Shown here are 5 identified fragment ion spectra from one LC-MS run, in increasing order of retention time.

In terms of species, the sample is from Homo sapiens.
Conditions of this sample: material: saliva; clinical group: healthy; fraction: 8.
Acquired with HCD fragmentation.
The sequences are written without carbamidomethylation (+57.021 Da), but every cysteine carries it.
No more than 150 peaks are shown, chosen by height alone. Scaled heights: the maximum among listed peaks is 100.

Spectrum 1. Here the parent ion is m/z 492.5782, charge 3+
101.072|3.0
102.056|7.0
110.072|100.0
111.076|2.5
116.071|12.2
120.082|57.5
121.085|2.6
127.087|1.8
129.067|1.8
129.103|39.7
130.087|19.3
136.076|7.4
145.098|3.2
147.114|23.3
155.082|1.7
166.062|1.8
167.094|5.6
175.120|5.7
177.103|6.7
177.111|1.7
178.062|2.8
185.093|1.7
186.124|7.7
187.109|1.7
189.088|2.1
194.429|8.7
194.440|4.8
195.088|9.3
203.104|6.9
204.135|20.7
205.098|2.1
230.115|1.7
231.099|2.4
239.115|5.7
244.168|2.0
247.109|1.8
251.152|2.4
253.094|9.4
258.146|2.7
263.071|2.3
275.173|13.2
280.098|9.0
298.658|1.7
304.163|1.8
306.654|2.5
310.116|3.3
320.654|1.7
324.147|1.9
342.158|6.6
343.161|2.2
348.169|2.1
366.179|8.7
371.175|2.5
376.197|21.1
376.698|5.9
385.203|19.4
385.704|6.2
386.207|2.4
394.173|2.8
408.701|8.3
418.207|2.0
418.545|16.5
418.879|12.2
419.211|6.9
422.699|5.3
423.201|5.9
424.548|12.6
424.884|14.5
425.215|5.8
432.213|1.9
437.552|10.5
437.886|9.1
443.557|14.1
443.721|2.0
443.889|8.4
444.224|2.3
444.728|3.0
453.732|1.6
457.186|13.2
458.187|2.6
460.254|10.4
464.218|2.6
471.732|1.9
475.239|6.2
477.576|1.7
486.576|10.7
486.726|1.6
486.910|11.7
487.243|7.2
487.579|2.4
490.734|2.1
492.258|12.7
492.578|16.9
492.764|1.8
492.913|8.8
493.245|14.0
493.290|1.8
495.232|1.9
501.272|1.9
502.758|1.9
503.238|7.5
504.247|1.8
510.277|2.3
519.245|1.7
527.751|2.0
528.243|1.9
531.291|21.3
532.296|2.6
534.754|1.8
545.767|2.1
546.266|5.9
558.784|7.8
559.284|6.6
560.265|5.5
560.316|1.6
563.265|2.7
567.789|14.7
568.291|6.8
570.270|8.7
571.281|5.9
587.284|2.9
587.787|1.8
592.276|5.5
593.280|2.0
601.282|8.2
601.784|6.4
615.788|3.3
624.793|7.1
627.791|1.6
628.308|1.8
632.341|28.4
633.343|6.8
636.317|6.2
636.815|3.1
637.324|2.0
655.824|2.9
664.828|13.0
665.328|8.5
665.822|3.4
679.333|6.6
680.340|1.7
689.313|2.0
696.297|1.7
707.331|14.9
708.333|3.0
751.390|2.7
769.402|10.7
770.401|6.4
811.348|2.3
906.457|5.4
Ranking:
1. FGHDIHHTAGQAGK 99%
Assignments: Q immonium = 101.072, H immonium = 110.072, H immonium iso1 = 111.076, F immonium = 120.082, F immonium iso1 = 121.085, AG internal = 129.067, y1-H2O = 129.103, y1-NH3 = 130.087, y1 = 147.114, GH-CO internal = 167.094, a2 = 177.103, y2-H2O = 186.124, y2-NH3 = 187.109, GH internal = 195.088, y2 = 204.135, b2 = 205.098, TAG internal = 230.115, HT internal = 239.115, IH internal = 251.152, HD internal = 253.094, y3-NH3 = 258.146, y3 = 275.173, GHD internal = 310.116, b3-H2O = 324.147, b3 = 342.158, b3 iso1 = 343.161, HDI internal = 366.179, y8-H2O^2 = 376.197, y8-H2O^2 iso1 = 376.698, y8^2 = 385.203, y8^2 iso1 = 385.704, y8^2 iso2 = 386.207, b7^2 = 422.699, GHDI internal = 423.201, y12^3 = 424.548, y12^3 iso1 = 424.884, y12^3 iso2 = 425.215, y13^3 = 443.557, y13^3 iso1 = 443.889, y13^3 iso2 = 444.224, y9-H2O^2 = 444.728, y9^2 = 453.732, b4 = 457.186, b4 iso1 = 458.187, y5 = 460.254, b8-H2O^2 = 464.218, parent-H2O^3 = 486.576, parent-H2O^3 iso1 = 486.910, parent-H2O^3 iso2 = 487.243, parent-H2O^3 iso3 = 487.579, parent^3 = 492.578, parent^3 iso1 = 492.913, parent^3 iso2 = 493.245, y10-H2O^2 = 501.272, HDIH internal = 503.238, y10^2 = 510.277, b10-H2O^2 = 528.243, y6 = 531.291, y6 iso1 = 532.296, y11-H2O^2 = 558.784, y11-H2O^2 iso1 = 559.284, y11^2 = 567.789, y11^2 iso1 = 568.291, b5 = 570.270, b11-H2O^2 = 592.276, b11^2 = 601.282, b11^2 iso1 = 601.784, b12-H2O^2 = 627.791, y7 = 632.341, y7 iso1 = 633.343, y12^2 = 636.317, y12^2 iso1 = 636.815, y13-H2O^2 = 655.824, y13^2 = 664.828, y13^2 iso1 = 665.328, a6 = 679.333, a6 iso1 = 680.340, b6-H2O = 689.313, b6 = 707.331, b6 iso1 = 708.333, y8-H2O = 751.390, y8 = 769.402, y8 iso1 = 770.401, y9 = 906.457

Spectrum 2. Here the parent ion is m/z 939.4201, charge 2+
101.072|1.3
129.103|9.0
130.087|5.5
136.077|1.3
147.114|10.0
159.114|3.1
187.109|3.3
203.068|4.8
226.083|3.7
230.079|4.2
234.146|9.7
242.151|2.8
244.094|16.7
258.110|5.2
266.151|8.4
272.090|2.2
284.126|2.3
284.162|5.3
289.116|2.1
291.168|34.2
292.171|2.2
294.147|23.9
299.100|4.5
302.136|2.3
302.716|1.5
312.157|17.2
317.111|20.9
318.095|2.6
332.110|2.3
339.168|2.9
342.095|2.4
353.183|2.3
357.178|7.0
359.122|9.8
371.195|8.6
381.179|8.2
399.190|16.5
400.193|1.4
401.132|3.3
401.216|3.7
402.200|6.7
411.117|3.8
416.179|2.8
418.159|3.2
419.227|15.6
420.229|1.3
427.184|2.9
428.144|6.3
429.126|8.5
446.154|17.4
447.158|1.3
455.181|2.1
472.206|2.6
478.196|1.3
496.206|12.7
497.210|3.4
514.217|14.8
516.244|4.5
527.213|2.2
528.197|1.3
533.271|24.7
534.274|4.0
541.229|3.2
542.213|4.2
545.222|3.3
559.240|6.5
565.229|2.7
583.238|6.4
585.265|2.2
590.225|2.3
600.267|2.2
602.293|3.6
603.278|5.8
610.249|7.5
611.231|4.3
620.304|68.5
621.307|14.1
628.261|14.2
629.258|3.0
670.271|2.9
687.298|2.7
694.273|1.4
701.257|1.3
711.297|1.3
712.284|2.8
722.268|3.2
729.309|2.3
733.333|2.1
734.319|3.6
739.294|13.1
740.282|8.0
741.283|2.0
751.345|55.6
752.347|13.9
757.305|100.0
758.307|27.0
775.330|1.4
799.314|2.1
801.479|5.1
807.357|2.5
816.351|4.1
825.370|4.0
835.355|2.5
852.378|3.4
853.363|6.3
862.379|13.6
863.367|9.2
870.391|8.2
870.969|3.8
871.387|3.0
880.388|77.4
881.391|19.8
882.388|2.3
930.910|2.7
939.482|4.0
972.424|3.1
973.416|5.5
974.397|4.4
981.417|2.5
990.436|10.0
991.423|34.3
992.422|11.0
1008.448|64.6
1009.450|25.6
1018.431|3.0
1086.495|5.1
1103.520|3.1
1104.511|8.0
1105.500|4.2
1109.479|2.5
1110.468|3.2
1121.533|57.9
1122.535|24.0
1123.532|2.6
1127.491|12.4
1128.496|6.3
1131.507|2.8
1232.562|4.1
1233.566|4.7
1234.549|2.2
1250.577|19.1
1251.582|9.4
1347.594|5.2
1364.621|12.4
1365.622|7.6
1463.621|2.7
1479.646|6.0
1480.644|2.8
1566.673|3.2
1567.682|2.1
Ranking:
1. (pyro)-QTVSDNELQEMSNQGSK 99%
Assignments: Q immonium = 101.072, y1-H2O = 129.103, y1-NH3 = 130.087, y1 = 147.114, VS-CO internal = 159.114, VS internal = 187.109, SD internal = 203.068, NE-H2O internal = 226.083, DN internal = 230.079, y2 = 234.146, LQ internal = 242.151, NE internal = 244.094, QE internal = 258.110, VSD-H2O internal = 284.126, a3 = 284.162, y3 = 291.168, y3 iso1 = 292.171, b3-H2O = 294.147, SDN-H2O internal = 299.100, VSD internal = 302.136, b3 = 312.157, SDN internal = 317.111, NEL-H2O internal = 339.168, NEL internal = 357.178, DNE internal = 359.122, a4 = 371.195, b4-H2O = 381.179, b4 = 399.190, b4 iso1 = 400.193, y4-H2O = 401.216, y4-NH3 = 402.200, VSDN internal = 416.179, y4 = 419.227, y4 iso1 = 420.229, SDNE internal = 446.154, SDNE internal iso1 = 447.158, DNEL internal = 472.206, b5-H2O = 496.206, b5-H2O iso1 = 497.210, b5 = 514.217, y5-NH3 = 516.244, y5 = 533.271, y5 iso1 = 534.274, a6 = 600.267, y6-H2O = 602.293, y6-NH3 = 603.278, b6-H2O = 610.249, b6-NH3 = 611.231, y6 = 620.304, y6 iso1 = 621.307, b6 = 628.261, b6 iso1 = 629.258, a7 = 729.309, y7-H2O = 733.333, y7-NH3 = 734.319, b7-H2O = 739.294, b7-NH3 = 740.282, b7-NH3 iso1 = 741.283, y7 = 751.345, y7 iso1 = 752.347, b7 = 757.305, b7 iso1 = 758.307, y14-NH3^2 = 775.330, b8-H2O = 852.378, b8-NH3 = 853.363, y8-H2O = 862.379, y8-NH3 = 863.367, b8 = 870.391, b8 iso1 = 871.387, y8 = 880.388, y8 iso1 = 881.391, y8 iso2 = 882.388, parent-NH3^2 = 930.910, b9-NH3 = 981.417, y9-H2O = 990.436, y9-NH3 = 991.423, y9-NH3 iso1 = 992.422, y9 = 1008.448, y9 iso1 = 1009.450, y10-H2O = 1103.520, y10-NH3 = 1104.511, b10-H2O = 1109.479, b10-NH3 = 1110.468, y10 = 1121.533, y10 iso1 = 1122.535, y10 iso2 = 1123.532, b10 = 1127.491, b10 iso1 = 1128.496, y11-H2O = 1232.562, y11-H2O iso1 = 1233.566, y11 = 1250.577, y11 iso1 = 1251.582, y12-NH3 = 1347.594, y12 = 1364.621, y12 iso1 = 1365.622, y13 = 1479.646, y13 iso1 = 1480.644, y14 = 1566.673, y14 iso1 = 1567.682

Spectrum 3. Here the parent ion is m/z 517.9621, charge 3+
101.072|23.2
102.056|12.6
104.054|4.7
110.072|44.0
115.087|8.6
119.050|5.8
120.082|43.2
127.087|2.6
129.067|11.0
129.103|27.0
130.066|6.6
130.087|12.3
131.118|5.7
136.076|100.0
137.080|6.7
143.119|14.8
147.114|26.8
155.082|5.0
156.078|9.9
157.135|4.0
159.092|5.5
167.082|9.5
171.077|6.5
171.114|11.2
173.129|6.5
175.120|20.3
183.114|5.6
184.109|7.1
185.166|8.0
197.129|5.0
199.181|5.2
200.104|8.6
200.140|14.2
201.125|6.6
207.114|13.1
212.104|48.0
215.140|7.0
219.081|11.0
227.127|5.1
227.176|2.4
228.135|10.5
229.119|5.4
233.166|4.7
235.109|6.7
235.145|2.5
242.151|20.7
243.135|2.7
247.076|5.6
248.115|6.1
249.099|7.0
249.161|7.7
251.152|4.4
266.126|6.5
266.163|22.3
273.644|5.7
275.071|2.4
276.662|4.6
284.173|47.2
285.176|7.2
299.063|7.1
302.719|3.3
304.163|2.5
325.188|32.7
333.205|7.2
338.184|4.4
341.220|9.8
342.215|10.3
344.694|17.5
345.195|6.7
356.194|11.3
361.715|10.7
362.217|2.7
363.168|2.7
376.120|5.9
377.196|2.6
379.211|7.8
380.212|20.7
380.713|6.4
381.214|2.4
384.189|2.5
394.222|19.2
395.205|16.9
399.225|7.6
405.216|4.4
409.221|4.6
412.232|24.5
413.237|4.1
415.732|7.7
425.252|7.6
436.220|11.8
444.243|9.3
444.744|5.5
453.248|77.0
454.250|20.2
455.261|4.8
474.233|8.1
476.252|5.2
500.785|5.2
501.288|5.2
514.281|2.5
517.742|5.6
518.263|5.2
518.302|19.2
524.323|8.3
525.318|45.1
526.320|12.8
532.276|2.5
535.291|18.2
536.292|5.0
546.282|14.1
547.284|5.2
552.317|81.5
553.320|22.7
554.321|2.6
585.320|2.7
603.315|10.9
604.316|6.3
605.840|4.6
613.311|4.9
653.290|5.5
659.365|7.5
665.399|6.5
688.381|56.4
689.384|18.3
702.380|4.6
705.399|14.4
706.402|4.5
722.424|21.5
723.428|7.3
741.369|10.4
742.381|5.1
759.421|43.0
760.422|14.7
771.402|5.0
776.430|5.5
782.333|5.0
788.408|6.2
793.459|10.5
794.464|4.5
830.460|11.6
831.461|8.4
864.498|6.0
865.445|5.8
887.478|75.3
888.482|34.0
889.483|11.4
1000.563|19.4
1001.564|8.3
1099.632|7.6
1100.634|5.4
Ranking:
1. PNLQVLGAAYIQHK 99%
Assignments: Q immonium = 101.072, H immonium = 110.072, GA internal = 129.067, y1-H2O = 129.103, y1-NH3 = 130.087, Y immonium = 136.076, Y immonium iso1 = 137.080, LG-CO internal = 143.119, y1 = 147.114, LG internal = 171.114, a2 = 184.109, GAA internal = 200.104, NL-CO internal = 200.140, AY-CO internal = 207.114, b2 = 212.104, NL internal = 228.135, AY internal = 235.109, LQ internal = 242.151, QH internal = 266.126, y2-H2O = 266.163, y2 = 284.173, y2 iso1 = 285.176, b3 = 325.188, LQV internal = 341.220, y5^2 = 344.694, y5^2 iso1 = 345.195, NLQ internal = 356.194, GAAY internal = 363.168, IQH internal = 379.211, y6^2 = 380.212, y6^2 iso1 = 380.713, y6^2 iso2 = 381.214, y3-H2O = 394.222, y3-NH3 = 395.205, YIQ internal = 405.216, y3 = 412.232, y3 iso1 = 413.237, y7^2 = 415.732, a4 = 425.252, b4-NH3 = 436.220, y8^2 = 444.243, y8^2 iso1 = 444.744, b4 = 453.248, b4 iso1 = 454.250, NLQV internal = 455.261, AYIQ internal = 476.252, y9^2 = 500.785, y9^2 iso1 = 501.288, a5 = 524.323, y4 = 525.318, y4 iso1 = 526.320, b5-NH3 = 535.291, b5-NH3 iso1 = 536.292, b5 = 552.317, b5 iso1 = 553.320, b5 iso2 = 554.321, y11-NH3^2 = 605.840, b6 = 665.399, y5 = 688.381, y5 iso1 = 689.384, b7-NH3 = 705.399, b7-NH3 iso1 = 706.402, b7 = 722.424, b7 iso1 = 723.428, y6 = 759.421, y6 iso1 = 760.422, b8-NH3 = 776.430, b8 = 793.459, b8 iso1 = 794.464, y7 = 830.460, y7 iso1 = 831.461, b9 = 864.498, y8 = 887.478, y8 iso1 = 888.482, y8 iso2 = 889.483, y9 = 1000.563, y9 iso1 = 1001.564, y10 = 1099.632, y10 iso1 = 1100.634

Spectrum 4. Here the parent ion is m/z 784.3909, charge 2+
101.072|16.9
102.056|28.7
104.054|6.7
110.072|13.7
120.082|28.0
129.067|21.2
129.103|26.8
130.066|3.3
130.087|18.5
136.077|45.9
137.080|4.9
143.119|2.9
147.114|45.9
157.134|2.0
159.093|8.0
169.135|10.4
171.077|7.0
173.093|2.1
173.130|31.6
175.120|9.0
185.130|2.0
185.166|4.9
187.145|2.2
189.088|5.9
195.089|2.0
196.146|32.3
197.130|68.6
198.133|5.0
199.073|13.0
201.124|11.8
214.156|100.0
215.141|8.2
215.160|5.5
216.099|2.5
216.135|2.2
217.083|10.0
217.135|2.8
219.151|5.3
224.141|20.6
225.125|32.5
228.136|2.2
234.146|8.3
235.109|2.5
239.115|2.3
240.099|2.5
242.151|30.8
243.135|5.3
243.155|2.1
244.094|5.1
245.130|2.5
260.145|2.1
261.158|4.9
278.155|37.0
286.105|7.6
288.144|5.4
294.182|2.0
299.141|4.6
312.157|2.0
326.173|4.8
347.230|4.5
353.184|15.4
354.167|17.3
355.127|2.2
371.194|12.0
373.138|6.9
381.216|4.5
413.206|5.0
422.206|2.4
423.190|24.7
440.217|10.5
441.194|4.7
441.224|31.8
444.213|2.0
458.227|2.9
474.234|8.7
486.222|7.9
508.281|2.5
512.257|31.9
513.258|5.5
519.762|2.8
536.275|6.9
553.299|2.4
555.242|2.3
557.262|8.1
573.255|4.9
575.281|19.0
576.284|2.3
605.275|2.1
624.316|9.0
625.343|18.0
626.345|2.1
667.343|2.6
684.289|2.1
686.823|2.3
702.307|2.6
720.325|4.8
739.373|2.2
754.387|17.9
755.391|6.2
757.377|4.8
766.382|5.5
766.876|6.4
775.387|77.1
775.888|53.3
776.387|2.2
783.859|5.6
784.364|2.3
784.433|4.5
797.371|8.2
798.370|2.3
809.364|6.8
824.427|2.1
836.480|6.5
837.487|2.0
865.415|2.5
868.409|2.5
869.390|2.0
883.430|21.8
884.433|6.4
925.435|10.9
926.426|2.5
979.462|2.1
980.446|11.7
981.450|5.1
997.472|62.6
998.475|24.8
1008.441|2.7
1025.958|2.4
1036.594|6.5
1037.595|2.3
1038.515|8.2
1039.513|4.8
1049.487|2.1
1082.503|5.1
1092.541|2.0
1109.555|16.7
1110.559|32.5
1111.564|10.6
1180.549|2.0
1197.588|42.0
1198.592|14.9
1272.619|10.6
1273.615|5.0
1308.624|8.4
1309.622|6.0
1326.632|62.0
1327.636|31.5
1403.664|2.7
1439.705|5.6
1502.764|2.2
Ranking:
1. QIESLNEELAYMK 99%
Assignments: a1 = 101.072, E immonium = 102.056, M immonium = 104.054, y1-H2O = 129.103, y1-NH3 = 130.087, Y immonium = 136.077, Y immonium iso1 = 137.080, y1 = 147.114, LA-CO internal = 157.134, SL-CO internal = 173.130, LA internal = 185.130, ES-CO internal = 189.088, ES-H2O internal = 199.073, SL internal = 201.124, a2 = 214.156, IE-CO internal = 215.141, a2 iso1 = 215.160, NE-CO internal = 216.099, ES internal = 217.083, b2-H2O = 224.141, b2-NH3 = 225.125, LN internal = 228.136, AY internal = 235.109, b2 = 242.151, IE internal = 243.135, b2 iso1 = 243.155, NE internal = 244.094, y2-H2O = 260.145, y2 = 278.155, b3-H2O = 353.184, b3-NH3 = 354.167, NEE-H2O internal = 355.127, b3 = 371.194, NEE internal = 373.138, b4-H2O = 440.217, y3 = 441.224, ESLN internal = 444.213, b4 = 458.227, LNEE internal = 486.222, y4 = 512.257, y4 iso1 = 513.258, b5-H2O = 553.299, y5 = 625.343, y5 iso1 = 626.345, b6-H2O = 667.343, y6 = 754.387, y6 iso1 = 755.391, parent-H2O^2 = 775.387, parent-H2O^2 iso1 = 775.888, parent-H2O^2 iso2 = 776.387, b7-NH3 = 797.371, b7-NH3 iso1 = 798.370, y7-H2O = 865.415, y7 = 883.430, y7 iso1 = 884.433, b8-H2O = 925.435, y8-H2O = 979.462, y8-NH3 = 980.446, y8-NH3 iso1 = 981.450, y8 = 997.472, y8 iso1 = 998.475, b9-H2O = 1038.515, b9-H2O iso1 = 1039.513, y9-H2O = 1092.541, b10-H2O = 1109.555, y9 = 1110.559, y9 iso1 = 1111.564, y10 = 1197.588, y10 iso1 = 1198.592, b11-H2O = 1272.619, b11-H2O iso1 = 1273.615, y11-H2O = 1308.624, y11-H2O iso1 = 1309.622, y11 = 1326.632, y11 iso1 = 1327.636, b12-H2O = 1403.664, y12 = 1439.705

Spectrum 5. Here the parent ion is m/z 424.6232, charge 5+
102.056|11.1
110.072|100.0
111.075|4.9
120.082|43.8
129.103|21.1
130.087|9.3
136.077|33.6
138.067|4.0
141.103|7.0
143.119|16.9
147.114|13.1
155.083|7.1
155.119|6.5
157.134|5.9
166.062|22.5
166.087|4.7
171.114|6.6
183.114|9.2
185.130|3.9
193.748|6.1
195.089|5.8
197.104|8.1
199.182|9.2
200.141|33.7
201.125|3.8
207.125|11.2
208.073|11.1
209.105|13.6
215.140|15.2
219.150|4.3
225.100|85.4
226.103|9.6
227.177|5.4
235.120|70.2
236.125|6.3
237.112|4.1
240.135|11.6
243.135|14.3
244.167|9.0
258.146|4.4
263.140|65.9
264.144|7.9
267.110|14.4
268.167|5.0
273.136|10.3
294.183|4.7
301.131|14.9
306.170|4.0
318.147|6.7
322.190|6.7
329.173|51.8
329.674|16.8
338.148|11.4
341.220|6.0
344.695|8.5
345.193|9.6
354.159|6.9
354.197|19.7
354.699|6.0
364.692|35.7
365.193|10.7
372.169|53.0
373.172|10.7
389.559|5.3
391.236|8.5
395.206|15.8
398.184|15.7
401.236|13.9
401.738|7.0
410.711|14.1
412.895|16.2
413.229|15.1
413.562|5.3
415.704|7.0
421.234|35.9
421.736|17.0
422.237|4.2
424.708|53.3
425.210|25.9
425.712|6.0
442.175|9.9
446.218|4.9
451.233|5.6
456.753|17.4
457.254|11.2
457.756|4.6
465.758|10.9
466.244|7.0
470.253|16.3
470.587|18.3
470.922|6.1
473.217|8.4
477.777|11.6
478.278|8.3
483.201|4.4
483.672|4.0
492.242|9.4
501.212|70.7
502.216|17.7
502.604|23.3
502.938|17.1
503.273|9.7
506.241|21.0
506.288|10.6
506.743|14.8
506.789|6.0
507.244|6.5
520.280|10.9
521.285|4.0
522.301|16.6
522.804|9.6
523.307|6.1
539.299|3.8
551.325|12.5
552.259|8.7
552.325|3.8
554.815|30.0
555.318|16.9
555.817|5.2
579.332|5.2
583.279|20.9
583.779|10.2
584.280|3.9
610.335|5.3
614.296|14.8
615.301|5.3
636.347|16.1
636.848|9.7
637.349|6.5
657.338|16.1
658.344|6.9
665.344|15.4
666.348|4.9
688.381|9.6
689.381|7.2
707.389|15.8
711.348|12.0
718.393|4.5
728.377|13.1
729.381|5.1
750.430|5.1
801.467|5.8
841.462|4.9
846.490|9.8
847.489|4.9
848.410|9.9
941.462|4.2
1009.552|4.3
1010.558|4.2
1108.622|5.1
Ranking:
1. SHFELPHYPGLLAHQ(deam)KPF 99%
Assignments: E immonium = 102.056, H immonium = 110.072, H immonium iso1 = 111.075, F immonium = 120.082, Y immonium = 136.077, GL-CO internal = 143.119, PG internal = 155.083, LA-CO internal = 157.134, y1 = 166.087, GL internal = 171.114, LA internal = 185.130, a2 = 197.104, LL-CO internal = 199.182, PH-CO internal = 207.125, AH internal = 209.105, EL-CO internal = 215.140, b2 = 225.100, b2 iso1 = 226.103, LL internal = 227.177, PH internal = 235.120, PH internal iso1 = 236.125, EL internal = 243.135, Q(deam)K internal = 258.146, y2 = 263.140, y2 iso1 = 264.144, HQ(deam) internal = 267.110, PGL internal = 268.167, HY-CO internal = 273.136, HY internal = 301.131, YPG internal = 318.147, LAH internal = 322.190, y5^2 = 329.173, y5^2 iso1 = 329.674, AHQ(deam) internal = 338.148, b3-H2O = 354.159, y6^2 = 364.692, y6^2 iso1 = 365.193, b3 = 372.169, b3 iso1 = 373.172, y3 = 391.236, HQ(deam)K internal = 395.206, PHY internal = 398.184, b7-H2O^2 = 415.704, y7^2 = 421.234, y7^2 iso1 = 421.736, y7^2 iso2 = 422.237, LAHQ(deam) internal = 451.233, AHQ(deam)K internal = 466.244, y12^3 = 470.253, y12^3 iso1 = 470.587, y12^3 iso2 = 470.922, a4 = 473.217, y8^2 = 477.777, y8^2 iso1 = 478.278, b4-H2O = 483.201, b4 = 501.212, b4 iso1 = 502.216, y13^3 = 502.604, y13^3 iso1 = 502.938, y13^3 iso2 = 503.273, b8^2 = 506.241, y9^2 = 506.288, b8^2 iso1 = 506.743, y9^2 iso1 = 506.789, b8^2 iso2 = 507.244, y4 = 520.280, y4 iso1 = 521.285, PHYPG internal = 552.259, y10^2 = 554.815, y10^2 iso1 = 555.318, y10^2 iso2 = 555.817, b10^2 = 583.279, b10^2 iso1 = 583.779, b10^2 iso2 = 584.280, b5 = 614.296, b5 iso1 = 615.301, y11^2 = 636.347, y11^2 iso1 = 636.848, y11^2 iso2 = 637.349, y5 = 657.338, y5 iso1 = 658.344, PHYPGL internal = 665.344, PHYPGL internal iso1 = 666.348, b6 = 711.348, y6 = 728.377, y6 iso1 = 729.381, y7 = 841.462, b7 = 848.410, y10 = 1108.622